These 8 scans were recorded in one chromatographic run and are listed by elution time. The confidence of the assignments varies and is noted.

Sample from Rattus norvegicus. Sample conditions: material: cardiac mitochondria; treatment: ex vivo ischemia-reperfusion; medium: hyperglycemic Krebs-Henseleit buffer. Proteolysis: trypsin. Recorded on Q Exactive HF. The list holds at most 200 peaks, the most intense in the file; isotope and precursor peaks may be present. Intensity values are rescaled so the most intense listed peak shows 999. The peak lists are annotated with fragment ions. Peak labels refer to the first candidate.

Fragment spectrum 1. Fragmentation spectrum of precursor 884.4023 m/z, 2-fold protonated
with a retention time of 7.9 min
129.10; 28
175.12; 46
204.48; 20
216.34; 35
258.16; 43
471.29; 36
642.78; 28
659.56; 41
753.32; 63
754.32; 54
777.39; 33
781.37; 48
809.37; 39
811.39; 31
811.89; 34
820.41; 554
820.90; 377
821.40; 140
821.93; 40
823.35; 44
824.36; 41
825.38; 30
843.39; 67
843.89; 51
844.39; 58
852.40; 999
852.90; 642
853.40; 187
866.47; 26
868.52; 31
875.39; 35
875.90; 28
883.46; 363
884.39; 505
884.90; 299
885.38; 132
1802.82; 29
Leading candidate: no confident match

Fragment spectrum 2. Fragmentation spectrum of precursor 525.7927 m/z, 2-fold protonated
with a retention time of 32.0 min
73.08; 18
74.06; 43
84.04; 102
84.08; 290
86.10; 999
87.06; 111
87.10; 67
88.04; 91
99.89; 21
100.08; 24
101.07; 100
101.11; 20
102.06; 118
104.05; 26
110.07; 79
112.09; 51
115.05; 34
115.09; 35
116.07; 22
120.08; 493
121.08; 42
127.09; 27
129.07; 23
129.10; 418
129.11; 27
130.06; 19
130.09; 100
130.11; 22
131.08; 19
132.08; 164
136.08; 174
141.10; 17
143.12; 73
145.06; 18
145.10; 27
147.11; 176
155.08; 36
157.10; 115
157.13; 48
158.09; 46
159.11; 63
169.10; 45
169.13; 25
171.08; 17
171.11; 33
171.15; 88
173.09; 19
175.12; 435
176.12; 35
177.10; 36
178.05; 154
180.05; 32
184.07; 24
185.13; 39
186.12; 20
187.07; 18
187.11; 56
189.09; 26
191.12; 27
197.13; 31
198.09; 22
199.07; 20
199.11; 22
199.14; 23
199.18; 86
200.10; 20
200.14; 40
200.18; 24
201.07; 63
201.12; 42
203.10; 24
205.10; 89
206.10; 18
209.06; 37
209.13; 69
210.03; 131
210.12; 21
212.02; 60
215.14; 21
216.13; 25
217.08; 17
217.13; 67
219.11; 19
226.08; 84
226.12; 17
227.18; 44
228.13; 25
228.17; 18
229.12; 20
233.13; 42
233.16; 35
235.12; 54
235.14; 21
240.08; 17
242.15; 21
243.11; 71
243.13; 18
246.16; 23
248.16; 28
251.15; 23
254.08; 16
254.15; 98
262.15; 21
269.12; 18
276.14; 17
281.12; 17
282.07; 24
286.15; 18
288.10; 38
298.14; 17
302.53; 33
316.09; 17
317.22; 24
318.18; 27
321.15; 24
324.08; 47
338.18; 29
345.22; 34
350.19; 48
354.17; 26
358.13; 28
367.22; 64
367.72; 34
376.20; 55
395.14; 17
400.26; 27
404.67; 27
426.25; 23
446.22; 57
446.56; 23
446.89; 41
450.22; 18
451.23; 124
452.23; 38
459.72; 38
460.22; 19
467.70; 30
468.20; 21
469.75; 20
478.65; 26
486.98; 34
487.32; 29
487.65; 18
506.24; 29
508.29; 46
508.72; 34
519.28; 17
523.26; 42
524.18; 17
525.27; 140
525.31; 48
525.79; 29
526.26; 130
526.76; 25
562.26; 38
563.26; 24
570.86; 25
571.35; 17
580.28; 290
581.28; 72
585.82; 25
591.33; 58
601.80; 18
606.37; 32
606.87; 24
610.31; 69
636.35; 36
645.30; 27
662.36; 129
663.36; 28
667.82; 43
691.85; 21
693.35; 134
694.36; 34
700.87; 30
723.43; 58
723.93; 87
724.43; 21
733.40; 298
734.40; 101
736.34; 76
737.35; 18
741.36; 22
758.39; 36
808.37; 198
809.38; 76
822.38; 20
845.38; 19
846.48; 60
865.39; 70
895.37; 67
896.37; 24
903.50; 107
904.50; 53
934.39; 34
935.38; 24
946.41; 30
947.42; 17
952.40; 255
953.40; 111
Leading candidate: no reliable match

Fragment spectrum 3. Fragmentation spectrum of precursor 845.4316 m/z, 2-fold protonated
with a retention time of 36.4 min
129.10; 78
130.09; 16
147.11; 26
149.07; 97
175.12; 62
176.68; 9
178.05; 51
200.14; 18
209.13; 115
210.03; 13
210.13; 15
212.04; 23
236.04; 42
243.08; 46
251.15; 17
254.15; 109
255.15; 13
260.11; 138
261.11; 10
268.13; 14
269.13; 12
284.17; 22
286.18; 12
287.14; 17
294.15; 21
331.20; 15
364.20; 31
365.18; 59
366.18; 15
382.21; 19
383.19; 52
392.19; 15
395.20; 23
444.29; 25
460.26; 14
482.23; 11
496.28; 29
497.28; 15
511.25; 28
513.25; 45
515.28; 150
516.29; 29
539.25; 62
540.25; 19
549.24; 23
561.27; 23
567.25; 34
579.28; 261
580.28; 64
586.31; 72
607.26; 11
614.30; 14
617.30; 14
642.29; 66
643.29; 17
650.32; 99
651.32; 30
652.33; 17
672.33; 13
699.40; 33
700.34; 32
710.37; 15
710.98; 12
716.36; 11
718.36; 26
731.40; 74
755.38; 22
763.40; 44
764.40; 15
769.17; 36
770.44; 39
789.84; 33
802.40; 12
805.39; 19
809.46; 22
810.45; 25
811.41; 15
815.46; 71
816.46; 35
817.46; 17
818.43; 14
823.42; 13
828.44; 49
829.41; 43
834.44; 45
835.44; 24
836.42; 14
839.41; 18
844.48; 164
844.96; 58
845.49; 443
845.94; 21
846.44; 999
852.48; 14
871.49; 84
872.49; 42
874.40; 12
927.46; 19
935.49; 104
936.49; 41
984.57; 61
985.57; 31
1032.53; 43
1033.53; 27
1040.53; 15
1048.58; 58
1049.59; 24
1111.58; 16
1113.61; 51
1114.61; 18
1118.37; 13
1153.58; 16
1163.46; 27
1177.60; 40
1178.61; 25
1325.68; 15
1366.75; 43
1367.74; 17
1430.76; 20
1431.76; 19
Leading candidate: not identified

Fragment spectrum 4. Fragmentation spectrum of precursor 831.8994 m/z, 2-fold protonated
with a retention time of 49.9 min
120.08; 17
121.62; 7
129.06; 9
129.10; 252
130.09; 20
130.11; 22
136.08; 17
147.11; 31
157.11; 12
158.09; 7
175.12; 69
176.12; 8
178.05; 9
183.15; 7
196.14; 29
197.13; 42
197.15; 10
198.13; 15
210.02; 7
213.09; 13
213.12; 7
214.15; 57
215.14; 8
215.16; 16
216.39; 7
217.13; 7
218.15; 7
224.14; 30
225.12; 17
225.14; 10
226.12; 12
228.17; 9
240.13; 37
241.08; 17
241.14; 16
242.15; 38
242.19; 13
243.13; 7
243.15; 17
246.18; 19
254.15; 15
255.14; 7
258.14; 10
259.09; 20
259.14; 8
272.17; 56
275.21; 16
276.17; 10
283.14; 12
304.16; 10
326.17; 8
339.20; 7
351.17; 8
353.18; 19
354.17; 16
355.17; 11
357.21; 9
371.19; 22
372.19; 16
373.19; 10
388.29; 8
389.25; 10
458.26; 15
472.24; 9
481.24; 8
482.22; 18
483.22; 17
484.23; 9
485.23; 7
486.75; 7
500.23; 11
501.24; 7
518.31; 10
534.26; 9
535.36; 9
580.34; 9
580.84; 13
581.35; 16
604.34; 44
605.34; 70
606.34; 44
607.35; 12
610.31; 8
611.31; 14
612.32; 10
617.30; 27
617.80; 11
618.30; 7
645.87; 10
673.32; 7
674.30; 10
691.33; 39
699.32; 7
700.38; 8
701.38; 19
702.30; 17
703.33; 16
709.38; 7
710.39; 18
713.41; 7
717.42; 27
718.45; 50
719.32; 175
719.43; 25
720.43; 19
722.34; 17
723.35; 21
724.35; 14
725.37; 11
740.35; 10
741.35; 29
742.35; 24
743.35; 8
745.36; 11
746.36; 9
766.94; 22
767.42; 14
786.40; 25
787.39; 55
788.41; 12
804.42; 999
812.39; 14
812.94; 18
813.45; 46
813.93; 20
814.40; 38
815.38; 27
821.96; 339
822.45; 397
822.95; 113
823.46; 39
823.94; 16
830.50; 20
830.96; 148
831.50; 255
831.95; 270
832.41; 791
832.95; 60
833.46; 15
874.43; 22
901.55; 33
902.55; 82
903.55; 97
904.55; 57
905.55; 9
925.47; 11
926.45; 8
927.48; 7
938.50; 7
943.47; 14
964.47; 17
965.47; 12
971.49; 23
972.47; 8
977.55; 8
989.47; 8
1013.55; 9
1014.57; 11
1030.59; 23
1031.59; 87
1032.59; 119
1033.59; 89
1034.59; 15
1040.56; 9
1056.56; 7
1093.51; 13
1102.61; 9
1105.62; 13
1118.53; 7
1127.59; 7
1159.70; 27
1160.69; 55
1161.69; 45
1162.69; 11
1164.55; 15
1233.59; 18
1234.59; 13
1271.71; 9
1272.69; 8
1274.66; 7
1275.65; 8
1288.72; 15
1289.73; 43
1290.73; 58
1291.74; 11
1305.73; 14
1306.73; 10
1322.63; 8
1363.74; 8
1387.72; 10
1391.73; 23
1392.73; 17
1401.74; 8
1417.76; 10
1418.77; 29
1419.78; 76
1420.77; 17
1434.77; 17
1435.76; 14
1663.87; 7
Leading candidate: not identified

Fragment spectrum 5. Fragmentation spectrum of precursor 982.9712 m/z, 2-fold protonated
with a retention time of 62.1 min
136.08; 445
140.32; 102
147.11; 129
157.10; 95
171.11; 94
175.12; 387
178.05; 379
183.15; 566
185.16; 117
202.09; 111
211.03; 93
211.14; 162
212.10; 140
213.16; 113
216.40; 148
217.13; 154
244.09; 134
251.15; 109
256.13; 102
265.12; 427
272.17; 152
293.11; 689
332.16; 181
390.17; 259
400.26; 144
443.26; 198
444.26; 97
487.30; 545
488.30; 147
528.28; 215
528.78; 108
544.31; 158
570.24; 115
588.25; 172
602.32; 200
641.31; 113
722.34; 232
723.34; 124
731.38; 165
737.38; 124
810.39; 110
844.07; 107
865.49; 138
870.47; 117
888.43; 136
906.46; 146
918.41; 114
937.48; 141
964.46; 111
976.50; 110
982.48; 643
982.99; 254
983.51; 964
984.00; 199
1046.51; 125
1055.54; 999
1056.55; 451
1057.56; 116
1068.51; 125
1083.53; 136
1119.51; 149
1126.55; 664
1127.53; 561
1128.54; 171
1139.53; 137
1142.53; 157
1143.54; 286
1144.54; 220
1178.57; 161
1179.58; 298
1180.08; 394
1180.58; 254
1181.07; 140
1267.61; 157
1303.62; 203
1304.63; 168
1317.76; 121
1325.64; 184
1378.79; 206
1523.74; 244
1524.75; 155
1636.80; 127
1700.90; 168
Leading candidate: none found

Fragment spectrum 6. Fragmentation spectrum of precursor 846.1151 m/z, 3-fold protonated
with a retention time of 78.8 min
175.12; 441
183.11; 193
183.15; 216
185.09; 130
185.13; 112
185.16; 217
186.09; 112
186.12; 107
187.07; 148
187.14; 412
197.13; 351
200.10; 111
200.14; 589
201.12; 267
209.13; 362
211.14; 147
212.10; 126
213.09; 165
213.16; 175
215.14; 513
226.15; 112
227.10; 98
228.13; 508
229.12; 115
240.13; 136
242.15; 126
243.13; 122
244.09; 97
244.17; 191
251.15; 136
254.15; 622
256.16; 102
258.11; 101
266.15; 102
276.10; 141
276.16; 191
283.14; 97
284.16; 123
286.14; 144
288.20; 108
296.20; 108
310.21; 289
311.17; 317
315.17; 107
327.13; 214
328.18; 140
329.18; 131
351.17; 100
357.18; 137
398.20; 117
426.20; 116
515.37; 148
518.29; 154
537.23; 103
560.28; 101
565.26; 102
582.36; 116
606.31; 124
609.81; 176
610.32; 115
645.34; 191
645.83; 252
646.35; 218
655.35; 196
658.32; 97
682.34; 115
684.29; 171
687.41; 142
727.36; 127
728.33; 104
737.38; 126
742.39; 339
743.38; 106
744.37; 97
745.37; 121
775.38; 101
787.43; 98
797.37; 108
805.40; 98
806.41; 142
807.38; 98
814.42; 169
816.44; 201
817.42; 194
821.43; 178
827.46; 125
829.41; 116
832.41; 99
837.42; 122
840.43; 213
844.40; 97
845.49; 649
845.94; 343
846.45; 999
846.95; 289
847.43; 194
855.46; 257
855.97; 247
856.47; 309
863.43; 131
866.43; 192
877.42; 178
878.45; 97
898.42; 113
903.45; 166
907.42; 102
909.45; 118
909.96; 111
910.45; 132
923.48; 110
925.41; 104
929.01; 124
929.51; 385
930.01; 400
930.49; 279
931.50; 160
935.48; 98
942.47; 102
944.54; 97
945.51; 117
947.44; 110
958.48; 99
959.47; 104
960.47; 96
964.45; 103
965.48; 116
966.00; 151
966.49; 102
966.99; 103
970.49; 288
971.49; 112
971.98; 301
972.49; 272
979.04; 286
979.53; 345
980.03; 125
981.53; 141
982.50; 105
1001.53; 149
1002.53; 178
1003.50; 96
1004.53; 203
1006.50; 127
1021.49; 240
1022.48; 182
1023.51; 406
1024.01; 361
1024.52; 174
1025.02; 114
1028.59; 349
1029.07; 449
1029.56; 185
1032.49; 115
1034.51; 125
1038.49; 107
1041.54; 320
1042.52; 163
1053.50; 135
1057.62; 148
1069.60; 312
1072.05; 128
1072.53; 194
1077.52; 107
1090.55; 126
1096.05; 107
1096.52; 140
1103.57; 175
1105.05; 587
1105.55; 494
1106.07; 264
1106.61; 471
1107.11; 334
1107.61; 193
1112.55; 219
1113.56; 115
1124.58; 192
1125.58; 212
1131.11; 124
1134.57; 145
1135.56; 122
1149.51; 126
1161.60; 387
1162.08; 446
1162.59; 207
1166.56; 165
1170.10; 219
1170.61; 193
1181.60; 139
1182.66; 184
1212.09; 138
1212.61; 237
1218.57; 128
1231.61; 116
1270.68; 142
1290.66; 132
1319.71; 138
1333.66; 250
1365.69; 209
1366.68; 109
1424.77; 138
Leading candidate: no confident match

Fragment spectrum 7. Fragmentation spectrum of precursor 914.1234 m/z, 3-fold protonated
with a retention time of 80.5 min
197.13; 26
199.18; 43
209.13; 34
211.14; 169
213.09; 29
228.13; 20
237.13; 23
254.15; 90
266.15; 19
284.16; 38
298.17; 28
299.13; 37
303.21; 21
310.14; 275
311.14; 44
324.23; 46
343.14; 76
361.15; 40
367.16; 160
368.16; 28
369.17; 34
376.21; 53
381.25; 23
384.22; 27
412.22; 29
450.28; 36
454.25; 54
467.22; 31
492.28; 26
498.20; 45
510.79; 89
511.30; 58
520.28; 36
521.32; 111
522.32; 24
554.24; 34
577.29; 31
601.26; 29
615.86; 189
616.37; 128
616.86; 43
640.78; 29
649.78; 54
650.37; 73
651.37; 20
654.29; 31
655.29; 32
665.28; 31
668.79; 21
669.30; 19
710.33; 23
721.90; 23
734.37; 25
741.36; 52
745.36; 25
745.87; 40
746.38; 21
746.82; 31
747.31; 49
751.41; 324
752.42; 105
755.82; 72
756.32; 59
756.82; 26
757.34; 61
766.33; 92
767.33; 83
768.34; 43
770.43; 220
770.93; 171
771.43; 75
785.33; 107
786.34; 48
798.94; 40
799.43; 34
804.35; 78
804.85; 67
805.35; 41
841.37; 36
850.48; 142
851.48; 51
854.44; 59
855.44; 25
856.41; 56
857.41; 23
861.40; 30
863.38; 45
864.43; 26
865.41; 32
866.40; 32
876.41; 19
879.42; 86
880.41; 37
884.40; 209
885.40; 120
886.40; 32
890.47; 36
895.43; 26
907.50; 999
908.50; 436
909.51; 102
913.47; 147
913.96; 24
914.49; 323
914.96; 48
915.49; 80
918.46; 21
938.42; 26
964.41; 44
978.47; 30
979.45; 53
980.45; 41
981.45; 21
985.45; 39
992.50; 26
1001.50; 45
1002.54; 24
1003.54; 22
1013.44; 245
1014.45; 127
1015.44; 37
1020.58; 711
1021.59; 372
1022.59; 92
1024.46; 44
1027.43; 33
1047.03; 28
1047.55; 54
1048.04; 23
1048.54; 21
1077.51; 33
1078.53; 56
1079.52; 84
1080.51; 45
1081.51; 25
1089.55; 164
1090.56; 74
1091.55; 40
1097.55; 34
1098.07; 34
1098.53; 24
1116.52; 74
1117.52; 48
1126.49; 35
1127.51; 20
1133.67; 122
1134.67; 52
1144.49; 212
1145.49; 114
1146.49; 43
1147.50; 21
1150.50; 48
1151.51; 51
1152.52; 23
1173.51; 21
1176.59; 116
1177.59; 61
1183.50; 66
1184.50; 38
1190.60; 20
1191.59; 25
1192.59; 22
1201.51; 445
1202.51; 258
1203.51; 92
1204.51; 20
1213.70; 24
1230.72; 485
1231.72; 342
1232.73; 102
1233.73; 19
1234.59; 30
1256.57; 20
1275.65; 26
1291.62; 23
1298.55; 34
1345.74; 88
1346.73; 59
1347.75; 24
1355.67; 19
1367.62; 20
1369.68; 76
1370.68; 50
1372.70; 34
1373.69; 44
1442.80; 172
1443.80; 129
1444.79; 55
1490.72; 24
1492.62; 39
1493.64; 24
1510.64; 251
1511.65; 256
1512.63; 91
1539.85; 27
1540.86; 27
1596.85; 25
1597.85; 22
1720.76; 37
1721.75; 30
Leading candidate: no peptide assigned

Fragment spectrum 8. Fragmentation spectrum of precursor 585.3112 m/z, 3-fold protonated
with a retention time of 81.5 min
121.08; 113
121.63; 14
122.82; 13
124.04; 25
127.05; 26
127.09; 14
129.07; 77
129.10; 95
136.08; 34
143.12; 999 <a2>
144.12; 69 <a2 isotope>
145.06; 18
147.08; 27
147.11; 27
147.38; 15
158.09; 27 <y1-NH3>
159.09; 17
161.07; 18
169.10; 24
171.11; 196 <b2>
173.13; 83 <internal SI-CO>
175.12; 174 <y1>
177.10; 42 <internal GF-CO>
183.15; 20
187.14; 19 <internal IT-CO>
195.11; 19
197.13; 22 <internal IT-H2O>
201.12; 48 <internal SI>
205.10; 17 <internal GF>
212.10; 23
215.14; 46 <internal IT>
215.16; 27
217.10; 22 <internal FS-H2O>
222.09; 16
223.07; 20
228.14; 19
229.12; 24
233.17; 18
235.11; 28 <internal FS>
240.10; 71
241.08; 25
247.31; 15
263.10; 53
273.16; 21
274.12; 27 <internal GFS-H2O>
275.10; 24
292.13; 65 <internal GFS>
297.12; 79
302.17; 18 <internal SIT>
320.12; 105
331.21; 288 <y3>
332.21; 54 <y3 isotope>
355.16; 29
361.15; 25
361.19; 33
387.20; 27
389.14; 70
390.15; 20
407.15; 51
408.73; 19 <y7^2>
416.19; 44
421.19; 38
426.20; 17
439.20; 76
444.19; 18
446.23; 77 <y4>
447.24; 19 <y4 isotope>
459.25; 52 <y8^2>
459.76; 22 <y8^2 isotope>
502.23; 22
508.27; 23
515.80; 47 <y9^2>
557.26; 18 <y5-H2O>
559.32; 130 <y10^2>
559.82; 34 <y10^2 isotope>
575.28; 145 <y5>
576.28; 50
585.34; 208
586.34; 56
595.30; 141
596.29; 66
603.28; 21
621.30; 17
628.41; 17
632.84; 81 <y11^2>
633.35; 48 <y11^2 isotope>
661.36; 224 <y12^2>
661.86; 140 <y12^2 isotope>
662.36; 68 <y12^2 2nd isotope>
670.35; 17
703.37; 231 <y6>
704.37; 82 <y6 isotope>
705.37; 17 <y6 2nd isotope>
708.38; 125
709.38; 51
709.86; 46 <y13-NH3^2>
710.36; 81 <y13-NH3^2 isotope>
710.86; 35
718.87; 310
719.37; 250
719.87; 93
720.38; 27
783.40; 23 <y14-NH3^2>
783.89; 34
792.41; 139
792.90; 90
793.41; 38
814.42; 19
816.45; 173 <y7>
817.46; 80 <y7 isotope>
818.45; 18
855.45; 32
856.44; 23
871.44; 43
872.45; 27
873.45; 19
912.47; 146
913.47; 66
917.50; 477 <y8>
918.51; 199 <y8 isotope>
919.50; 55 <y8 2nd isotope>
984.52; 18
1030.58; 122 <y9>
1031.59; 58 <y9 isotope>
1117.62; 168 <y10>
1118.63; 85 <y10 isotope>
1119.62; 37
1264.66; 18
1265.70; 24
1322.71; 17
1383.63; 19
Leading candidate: GIFNGFSITLKEDGVR selected as M+1, probability 0.90
Modifications: none